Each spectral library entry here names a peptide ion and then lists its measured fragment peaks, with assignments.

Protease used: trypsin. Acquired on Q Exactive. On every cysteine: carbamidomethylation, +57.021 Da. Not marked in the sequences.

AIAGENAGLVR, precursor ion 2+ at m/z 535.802
120.080 / 0.051
127.050 / 0.026
129.065 / 0.066 internal AG
129.102 / 0.998
130.065 / 0.026
130.087 / 0.106
136.075 / 0.073
143.118 / 0.075
147.113 / 0.099
157.134 / 1.000 a2
158.093 / 0.029 y1-NH3
159.091 / 0.089
169.097 / 0.064
172.071 / 0.088
175.119 / 0.301 y1
185.128 / 0.423 b2
185.165 / 0.029
186.124 / 0.085
187.071 / 0.049 internal GE
195.113 / 0.029
209.092 / 0.026
212.103 / 0.058
213.124 / 0.027
216.101 / 0.063
217.134 / 0.054
226.119 / 0.052
228.134 / 0.052
240.134 / 0.086
241.118 / 0.030
242.186 / 0.030
248.160 / 0.046
256.166 / 0.070 b3
257.161 / 0.344 y2-NH3
258.109 / 0.027 internal AGE
260.197 / 0.052
274.187 / 0.060 y2
281.124 / 0.055
285.156 / 0.138
299.103 / 0.030
299.136 / 0.089
311.207 / 0.029
355.162 / 0.061
356.229 / 0.059
384.224 / 0.054
392.156 / 0.059
394.207 / 0.066
412.220 / 0.050
430.232 / 0.028
444.293 / 0.183 y4
461.275 / 0.091
515.331 / 0.124 y5
558.325 / 0.520
602.318 / 0.158
612.344 / 0.029 y6-NH3
629.373 / 0.284 y6
668.372 / 0.116
669.358 / 0.170
731.385 / 0.068
758.415 / 0.082 y7
785.449 / 0.055
815.437 / 0.381 y8
869.446 / 0.029 y9-NH3
886.472 / 0.813 y9
975.484 / 0.060
Probability: 99%